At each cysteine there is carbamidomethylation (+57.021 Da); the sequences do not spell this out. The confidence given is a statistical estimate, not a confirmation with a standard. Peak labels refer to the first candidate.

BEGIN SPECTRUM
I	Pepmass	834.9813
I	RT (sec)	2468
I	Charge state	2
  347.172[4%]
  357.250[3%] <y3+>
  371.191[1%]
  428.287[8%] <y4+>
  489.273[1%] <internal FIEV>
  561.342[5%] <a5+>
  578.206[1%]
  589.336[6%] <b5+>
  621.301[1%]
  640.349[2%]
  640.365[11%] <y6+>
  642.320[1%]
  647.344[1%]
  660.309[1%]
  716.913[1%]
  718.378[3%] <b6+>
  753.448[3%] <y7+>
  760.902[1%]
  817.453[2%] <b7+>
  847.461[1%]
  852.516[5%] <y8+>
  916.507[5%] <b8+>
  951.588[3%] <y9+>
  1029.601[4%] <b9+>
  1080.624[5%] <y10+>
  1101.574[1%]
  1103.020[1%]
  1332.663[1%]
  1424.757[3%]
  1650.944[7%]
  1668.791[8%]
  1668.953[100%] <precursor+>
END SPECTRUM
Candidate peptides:
1. KAEFIEVVLPDAPLK, probability 99%
Molecular formula: C79H129N17O22; Matched intensity: 81%; Bond coverage: 7 of 14; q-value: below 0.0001; Organism: Caulobacter vibrioides

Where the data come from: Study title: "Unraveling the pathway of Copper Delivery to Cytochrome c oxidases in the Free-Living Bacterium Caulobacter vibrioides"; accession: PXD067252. The biological source of the sample is Caulobacter vibrioides NA1000. The sample: strain: NA1000; material: whole cells. The sample was digested using trypsin. Instrument for these spectra: timsTOF Pro.